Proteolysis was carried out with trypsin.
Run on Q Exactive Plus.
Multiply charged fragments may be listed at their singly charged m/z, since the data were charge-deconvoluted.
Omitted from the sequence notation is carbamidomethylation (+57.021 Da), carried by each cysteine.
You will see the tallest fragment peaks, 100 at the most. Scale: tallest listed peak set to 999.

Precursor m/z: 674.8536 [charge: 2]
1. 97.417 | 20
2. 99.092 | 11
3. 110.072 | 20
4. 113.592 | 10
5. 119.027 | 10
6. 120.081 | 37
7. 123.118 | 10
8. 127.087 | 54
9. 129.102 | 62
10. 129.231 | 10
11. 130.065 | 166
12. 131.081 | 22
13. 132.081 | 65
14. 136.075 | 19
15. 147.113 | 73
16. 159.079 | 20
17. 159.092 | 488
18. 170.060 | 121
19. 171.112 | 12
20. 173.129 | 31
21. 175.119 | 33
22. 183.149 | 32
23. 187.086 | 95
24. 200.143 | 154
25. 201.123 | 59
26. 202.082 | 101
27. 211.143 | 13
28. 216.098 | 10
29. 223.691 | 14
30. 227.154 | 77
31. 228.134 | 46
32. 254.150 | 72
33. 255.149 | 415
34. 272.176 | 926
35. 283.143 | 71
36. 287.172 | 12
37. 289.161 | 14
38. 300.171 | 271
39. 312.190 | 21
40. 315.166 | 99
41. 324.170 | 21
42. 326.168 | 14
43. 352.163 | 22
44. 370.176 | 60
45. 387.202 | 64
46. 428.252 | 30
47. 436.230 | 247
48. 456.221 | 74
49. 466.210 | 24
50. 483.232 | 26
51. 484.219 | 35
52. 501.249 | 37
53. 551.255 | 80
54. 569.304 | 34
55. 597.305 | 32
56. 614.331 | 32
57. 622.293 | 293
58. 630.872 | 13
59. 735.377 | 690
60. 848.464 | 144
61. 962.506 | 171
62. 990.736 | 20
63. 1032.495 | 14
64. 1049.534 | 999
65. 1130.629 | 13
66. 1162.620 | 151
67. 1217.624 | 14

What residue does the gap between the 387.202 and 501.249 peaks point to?
Observed 114.047, residue mass 114.043, matched to asparagine (N).

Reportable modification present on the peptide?
Nope.

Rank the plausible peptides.
WLSNIIADFNR, high, 99%

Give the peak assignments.
175.119 -> y(1) +R; 289.161 -> y(2) +N; 436.230 -> y(3) +F; 551.255 -> y(4) +D; 622.293 -> y(5) +A; 735.377 -> y(6) +I; 848.464 -> y(7) +I; 962.506 -> y(8) +N; 1049.534 -> y(9) +S; 1162.620 -> y(10) +L; 300.171 -> b(2) +WL; 387.202 -> b(3) +S; 501.249 -> b(4) +N; 614.331 -> b(5) +I; 483.232 -> b(4)-18; 484.219 -> b(4)-17; 597.305 -> b(5)-17; 272.176 -> a(2); 173.129 -> internal LS-28; 201.123 -> internal LS; 202.082 -> internal SN; 228.134 -> internal NI; 315.166 -> internal LSN; 428.252 -> internal LSNI; 120.081 -> imm F; 159.092 -> imm W

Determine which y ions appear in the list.
y1, y2, y3, y4, y5, y6, y7, y8, y9 and y10.

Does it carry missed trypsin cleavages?
No.

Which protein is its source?
Elongation factor 2 (fusA, A0A060HQK7), residues 197 to 207.

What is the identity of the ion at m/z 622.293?
Identity of m/z 622.293: y(5) - the last 5 residues (ADFNR), charge 1+.